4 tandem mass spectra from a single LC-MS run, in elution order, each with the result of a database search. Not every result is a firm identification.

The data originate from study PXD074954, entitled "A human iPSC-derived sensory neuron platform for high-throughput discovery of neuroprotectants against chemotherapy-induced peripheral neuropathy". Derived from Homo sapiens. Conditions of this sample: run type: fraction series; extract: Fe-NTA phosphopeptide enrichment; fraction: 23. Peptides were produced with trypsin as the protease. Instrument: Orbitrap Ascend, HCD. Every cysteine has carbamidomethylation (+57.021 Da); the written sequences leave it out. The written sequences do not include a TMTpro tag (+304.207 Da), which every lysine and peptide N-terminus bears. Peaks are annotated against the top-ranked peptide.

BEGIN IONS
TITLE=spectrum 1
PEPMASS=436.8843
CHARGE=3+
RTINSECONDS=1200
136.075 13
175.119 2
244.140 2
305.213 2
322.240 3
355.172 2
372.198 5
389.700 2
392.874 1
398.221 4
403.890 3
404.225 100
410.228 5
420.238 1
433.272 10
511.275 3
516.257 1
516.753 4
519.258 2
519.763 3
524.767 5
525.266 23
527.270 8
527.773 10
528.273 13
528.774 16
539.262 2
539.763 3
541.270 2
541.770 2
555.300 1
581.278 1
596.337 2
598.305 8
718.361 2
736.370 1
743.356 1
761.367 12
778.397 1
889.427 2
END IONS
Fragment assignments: imm. Y 136.075 | y1 175.119 | y2-H3PO4 244.140 | cleaved tag 305.213 | y3-H3PO4 372.198 | y6-H3PO4++ 389.700 | p-H3PO4+++ 404.225 | b4++ 420.238 | b1 433.272 | b2 596.337 | y6-H3PO4 778.397
Best hit: QYSRQS[Phospho]R
Confidence: very likely, 85%
Other candidates: anything else - long shot, 15%

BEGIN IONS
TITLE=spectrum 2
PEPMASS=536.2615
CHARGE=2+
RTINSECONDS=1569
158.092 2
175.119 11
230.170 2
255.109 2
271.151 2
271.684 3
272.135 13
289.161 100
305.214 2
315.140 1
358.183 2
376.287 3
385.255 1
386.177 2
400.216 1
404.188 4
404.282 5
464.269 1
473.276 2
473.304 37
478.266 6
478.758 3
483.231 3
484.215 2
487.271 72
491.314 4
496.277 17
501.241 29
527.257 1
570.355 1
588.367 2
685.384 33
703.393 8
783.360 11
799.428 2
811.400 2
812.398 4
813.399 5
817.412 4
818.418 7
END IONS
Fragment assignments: -
Best hit: no confident match

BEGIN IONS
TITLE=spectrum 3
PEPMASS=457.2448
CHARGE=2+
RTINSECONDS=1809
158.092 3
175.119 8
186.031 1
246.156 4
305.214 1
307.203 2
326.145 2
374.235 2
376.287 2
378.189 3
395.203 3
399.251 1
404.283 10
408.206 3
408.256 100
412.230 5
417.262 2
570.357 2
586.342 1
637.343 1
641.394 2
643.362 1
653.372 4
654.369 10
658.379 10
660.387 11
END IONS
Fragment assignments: -
Best hit: no reliable match

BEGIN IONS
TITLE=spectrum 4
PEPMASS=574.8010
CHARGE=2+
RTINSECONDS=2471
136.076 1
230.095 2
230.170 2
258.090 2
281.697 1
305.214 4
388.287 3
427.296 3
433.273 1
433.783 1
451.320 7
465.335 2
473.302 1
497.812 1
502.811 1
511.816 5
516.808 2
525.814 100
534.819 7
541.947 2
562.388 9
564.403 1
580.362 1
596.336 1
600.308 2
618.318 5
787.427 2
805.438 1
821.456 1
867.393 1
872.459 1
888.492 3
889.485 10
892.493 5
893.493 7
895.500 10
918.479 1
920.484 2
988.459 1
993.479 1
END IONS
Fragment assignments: -
Best hit: no reliable match